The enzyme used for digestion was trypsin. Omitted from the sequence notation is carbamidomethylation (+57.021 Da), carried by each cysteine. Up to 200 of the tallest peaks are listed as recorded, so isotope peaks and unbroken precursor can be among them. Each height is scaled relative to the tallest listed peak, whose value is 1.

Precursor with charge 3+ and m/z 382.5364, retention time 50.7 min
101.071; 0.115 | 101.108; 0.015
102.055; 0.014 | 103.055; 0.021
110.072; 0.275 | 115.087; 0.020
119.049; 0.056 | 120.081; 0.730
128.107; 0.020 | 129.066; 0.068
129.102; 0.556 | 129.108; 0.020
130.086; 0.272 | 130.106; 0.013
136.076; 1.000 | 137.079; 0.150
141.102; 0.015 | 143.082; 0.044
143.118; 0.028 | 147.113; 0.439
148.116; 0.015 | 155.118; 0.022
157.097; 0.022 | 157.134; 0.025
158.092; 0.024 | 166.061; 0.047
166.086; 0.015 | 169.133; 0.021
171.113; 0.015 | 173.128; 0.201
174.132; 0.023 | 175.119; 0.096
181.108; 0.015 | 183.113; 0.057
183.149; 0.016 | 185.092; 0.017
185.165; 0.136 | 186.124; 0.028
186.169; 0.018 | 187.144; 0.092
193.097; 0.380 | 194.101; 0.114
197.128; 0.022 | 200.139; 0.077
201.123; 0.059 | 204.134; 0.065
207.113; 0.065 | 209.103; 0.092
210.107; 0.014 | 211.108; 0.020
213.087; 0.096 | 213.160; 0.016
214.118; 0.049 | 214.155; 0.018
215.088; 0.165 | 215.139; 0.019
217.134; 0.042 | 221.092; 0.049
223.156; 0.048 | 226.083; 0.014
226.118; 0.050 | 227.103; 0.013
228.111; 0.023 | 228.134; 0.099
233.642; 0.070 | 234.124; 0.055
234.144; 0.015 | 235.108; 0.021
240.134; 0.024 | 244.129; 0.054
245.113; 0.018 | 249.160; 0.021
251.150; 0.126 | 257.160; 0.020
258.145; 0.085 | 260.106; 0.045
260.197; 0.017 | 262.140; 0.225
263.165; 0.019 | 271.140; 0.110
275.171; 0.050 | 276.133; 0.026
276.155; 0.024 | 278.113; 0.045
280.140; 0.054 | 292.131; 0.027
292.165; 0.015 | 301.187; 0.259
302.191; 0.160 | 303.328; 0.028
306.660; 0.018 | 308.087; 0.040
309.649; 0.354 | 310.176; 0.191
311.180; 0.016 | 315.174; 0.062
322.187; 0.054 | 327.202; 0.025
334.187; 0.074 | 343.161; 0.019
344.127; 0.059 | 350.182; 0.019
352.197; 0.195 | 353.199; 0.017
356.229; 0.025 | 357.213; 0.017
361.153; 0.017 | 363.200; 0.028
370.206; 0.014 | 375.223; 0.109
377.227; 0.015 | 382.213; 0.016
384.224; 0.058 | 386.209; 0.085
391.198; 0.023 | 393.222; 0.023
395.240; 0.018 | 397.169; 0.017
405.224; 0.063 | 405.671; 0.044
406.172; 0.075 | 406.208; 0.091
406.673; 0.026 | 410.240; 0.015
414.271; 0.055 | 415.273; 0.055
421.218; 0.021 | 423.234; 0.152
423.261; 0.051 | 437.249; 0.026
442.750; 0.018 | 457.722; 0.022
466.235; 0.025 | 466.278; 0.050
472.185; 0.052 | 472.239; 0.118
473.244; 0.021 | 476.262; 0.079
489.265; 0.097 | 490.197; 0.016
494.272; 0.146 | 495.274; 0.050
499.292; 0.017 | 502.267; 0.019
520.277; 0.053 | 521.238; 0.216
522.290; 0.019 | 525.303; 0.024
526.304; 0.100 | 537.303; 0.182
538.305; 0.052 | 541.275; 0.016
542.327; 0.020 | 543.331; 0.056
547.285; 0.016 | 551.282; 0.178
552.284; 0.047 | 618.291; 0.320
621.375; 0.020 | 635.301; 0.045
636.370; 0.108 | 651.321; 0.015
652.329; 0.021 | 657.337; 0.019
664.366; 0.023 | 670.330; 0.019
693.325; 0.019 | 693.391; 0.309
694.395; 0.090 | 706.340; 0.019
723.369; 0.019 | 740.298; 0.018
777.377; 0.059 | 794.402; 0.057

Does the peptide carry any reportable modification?
No, there is none to report.

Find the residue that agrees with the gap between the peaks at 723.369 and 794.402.
Peak-to-peak difference 71.033; matches alanine (A), residue mass 71.037.

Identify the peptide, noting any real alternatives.
1) TLHAAYNLDK, probability 99%

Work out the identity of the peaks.
147.113 → y1
262.140 → y2
375.223 → y3
489.265 → y4
652.329 → y5
723.369 → y6
794.402 → y7
466.235 → y8^2
215.139 → b2
352.197 → b3
423.234 → b4
494.272 → b5
657.337 → b6
129.102 → y1-H2O
130.086 → y1-NH3
244.129 → y2-H2O
245.113 → y2-NH3
357.213 → y3-H2O
472.239 → y4-NH3
635.301 → y5-NH3
706.340 → y6-NH3
777.377 → y7-NH3
457.722 → y8-NH3^2
197.128 → b2-H2O
334.187 → b3-H2O
405.224 → b4-H2O
476.262 → b5-H2O
187.144 → a2
395.240 → a4
466.278 → a5
280.140 → internal HAA
322.187 → internal LHA
343.161 → internal NLD
391.198 → internal YNL
393.222 → internal LHAA
101.108 → K immonium
110.072 → H immonium
136.076 → Y immonium
130.106 → y1-H2O iso1
137.079 → Y immonium iso1
148.116 → y1 iso1
353.199 → b3 iso1
473.244 → y4-NH3 iso1
495.274 → b5 iso1

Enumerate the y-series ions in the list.
y1, y2, y3, y4, y5, y6, y7 and y8.